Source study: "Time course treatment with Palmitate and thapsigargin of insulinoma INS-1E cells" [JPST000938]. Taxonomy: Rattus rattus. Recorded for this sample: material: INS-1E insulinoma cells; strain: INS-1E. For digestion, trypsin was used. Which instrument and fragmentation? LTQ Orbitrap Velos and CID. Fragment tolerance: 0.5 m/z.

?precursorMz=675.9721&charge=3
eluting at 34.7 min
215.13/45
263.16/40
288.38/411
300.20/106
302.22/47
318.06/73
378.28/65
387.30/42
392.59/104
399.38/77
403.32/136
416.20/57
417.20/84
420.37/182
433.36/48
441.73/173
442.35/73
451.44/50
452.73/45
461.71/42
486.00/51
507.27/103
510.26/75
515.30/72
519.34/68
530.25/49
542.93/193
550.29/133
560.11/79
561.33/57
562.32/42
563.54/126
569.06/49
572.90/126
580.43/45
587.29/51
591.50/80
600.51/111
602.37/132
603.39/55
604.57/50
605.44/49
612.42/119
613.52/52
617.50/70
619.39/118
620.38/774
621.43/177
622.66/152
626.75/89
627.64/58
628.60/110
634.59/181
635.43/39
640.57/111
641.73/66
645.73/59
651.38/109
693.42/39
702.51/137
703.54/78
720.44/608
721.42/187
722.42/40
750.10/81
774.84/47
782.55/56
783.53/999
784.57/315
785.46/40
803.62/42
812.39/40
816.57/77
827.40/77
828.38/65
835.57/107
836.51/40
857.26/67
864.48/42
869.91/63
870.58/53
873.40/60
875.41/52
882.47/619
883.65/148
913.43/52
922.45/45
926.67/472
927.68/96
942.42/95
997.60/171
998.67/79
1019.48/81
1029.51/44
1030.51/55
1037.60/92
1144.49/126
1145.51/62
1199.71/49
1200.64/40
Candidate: (+304.21)-DSLYVDSDC(+57.02)TM(+31.99)DIR
Certainty: 0.90
Modified residues: an iTRAQ 8-plex tag on the N-terminus, carbamidomethylation on C9 and dioxidation on M11
Elemental formula: C75[13C]7H132N21[15N]O33S2
Calculated mass: 2024.8974 Da
Error: -1.4 ppm
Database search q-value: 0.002
Source protein: Profilin-2 (Pfn2, Q9EPC6)
Location: 76-89
Residues whose order the peaks leave open: C9-M11
Peak identities: y2 288.38 | y3 403.32 | b1 420.37 | b2 507.27 | y8++ 515.30 | b7++ 542.93 | y9++ 572.90 | b8-H2O++ 591.50 | b8++ 600.51 | b3-H2O 602.37 | b3-H2O isotope 603.39 | b3 620.38 | b3 isotope 621.43 | b4 783.53 | b4 isotope 784.57 | b11++ 812.39 | y6 827.40 | b12++ 869.91 | b5 882.47 | b5 isotope 883.65 | b13++ 926.67 | y7 942.42 | b6 997.60 | b6 isotope 998.67 | y8 1029.51 | y9 1144.49 | y9 isotope 1145.51 | b8 1199.71 | b8 isotope 1200.64